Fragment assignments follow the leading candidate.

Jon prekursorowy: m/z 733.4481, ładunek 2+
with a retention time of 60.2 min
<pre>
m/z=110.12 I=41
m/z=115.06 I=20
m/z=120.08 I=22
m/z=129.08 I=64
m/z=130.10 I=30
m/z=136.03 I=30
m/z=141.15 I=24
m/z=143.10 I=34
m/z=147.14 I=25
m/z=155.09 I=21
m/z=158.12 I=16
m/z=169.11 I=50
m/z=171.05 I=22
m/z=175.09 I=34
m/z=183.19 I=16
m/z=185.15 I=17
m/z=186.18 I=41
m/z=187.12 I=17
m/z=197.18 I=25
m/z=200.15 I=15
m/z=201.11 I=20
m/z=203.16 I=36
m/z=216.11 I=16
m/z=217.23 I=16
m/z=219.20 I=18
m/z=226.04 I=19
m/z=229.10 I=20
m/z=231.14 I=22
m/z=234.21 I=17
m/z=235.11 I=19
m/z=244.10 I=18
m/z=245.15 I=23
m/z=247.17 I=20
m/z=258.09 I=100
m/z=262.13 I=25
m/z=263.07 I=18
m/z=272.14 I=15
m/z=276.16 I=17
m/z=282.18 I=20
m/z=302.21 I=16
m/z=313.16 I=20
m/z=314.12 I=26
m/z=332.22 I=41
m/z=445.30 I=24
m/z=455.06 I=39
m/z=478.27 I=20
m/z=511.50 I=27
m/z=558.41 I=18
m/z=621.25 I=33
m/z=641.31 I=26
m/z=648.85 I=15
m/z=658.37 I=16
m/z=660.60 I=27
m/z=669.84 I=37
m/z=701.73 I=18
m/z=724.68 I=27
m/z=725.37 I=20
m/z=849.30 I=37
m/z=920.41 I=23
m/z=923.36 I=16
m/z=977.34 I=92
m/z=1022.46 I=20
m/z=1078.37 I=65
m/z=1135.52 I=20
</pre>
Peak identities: 147.14 is y1 | 332.22 is y2 | 445.30 is y3 | 558.41 is y4 | 923.36 is y7 | 669.84 is y11^2 | 186.18 is b2 | 658.37 is b6 | 455.06 is b8^2 | 511.50 is b9^2 | 129.08 is y1-H2O | 169.11 is b2-NH3 | 158.12 is a2 | 641.31 is b6-NH3 or y10^2 | 660.60 is b11^2 or y11-H2O^2 | 724.68 is p-H2O^2 | 110.12 is imm(H) | 120.08 is imm(F)
Sequence: KGPFIDLHLLK[Carbamidomethyl]K [fairly high]
Precursor mass error: -0.0 ppm | Intensity explained: 32% | Bond coverage: 8 of 11 | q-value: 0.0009 | Precursor neutral mass: 1464.882 Da

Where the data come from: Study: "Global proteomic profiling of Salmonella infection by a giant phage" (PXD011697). The biological source of the sample is Salmonella phage SPN3US. Proteins were digested with trypsin. The instrument was Orbitrap Fusion Lumos. Expect fragment mass errors of up to 0.5 m/z.